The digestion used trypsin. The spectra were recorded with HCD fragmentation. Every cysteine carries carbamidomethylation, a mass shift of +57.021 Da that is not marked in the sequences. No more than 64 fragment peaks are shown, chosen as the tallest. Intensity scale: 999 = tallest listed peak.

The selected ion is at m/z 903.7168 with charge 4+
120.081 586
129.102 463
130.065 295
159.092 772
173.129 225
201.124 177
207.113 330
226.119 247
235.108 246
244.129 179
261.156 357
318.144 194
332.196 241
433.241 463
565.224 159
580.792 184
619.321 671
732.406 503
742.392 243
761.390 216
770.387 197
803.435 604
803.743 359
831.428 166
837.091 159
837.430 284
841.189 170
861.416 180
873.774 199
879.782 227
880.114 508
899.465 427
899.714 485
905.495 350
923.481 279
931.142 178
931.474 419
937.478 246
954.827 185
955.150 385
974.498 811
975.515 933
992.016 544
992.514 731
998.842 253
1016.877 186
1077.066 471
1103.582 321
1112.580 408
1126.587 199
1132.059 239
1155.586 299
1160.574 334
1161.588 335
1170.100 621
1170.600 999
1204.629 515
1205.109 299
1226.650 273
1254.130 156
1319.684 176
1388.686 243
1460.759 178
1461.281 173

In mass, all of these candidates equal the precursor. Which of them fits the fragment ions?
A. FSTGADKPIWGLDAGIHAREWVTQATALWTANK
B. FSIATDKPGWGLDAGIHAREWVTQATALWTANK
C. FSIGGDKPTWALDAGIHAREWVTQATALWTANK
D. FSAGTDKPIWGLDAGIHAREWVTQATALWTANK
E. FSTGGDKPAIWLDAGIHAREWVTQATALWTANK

E, i.e. FSTGGDKPAIWLDAGIHAREWVTQATALWTANK. Looking at matched b and y ions, we get 24 for A, 24 for B, 25 for C, 24 for D and 29 for E.

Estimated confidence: 0.99
Ions assigned:
- y21^2+ iso1, 1170.600
- y9, 975.515
- b10, 974.498
- immonium W, 159.092
- y17^2+ iso1, 992.514
- y5, 619.321
- y21^2+, 1170.100
- y7, 803.435
- immonium F, 120.081
- y17^2+, 992.016
- y11, 1204.629
- y23^3+, 880.114
- y6, 732.406
- p-NH3^4+ iso1, 899.714
- y19^2+, 1077.066
- y4, 433.241
- y1-H2O, 129.102
- p-NH3^4+, 899.465
- y20^2+, 1112.580
- y2, 261.156
- y21-NH3^2+, 1161.588
- b11, 1160.574
- a2, 207.113
- y10, 1103.582
- y32^3+, 1155.586
- b23^3+ iso1, 837.430
- y16^2+, 923.481
- y22^2+, 1226.650
- b2, 235.108
- b13, 1388.686
- y3, 332.196
- b24^3+, 879.782
- internal VT-CO, 173.129
- y31^3+, 1126.587
- b21^3+, 770.387
- b3-H2O, 318.144
- b11^2+, 580.792
- b9, 861.416
- y2-NH3, 244.129
- internal VT, 201.124
- y23^2+, 1319.684
- b6, 565.224
- b23^3+, 837.091